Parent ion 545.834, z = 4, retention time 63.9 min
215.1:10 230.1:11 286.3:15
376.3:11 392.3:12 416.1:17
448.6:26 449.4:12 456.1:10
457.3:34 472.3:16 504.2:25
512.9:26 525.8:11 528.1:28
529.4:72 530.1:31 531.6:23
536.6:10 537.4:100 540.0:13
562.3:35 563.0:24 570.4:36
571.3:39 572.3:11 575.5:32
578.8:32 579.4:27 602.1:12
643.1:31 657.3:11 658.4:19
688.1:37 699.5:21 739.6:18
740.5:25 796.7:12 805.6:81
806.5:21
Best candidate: K[TMT6plex]VNPDLQVEVK[TMT6plex]PSIR, 90%
Molecular formula: C92[13C]8H172N24[15N]2O27; Calculated mass: 2179.3094 Da; Bond coverage: 7 of 14; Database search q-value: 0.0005; Source protein: Zinc finger RNA-binding protein (ZFR, Q96KR1); Organism: Homo sapiens; Measured neutral mass: 2179.307 Da; Residues whose order the peaks leave open: K1-V2, P4-D5, E9-K11, P12-R15
Explained peaks:
y4	472.3
y7²⁺	529.4
y8²⁺	578.8
y9²⁺	643.1
y10²⁺	699.5
y12²⁺	805.6
y12³⁺	537.4
y13³⁺	575.5
b2	457.3
b3	571.3
b3²⁺	286.3
b5²⁺	392.3
b7²⁺	512.9
b8²⁺	562.3
b3 iso1	572.3

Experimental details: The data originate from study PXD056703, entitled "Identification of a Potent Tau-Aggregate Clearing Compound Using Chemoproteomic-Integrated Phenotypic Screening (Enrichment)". Species: Homo sapiens. Sample conditions: strain: SH-SY5Y; material: cell lysate; extract: streptavidin enrichment of probe-labelled proteins. The enzyme used for digestion was trypsin. Spectra were acquired by CID fragmentation; the instrument was Orbitrap Fusion Lumos. Expect fragment mass errors of up to 0.5 m/z.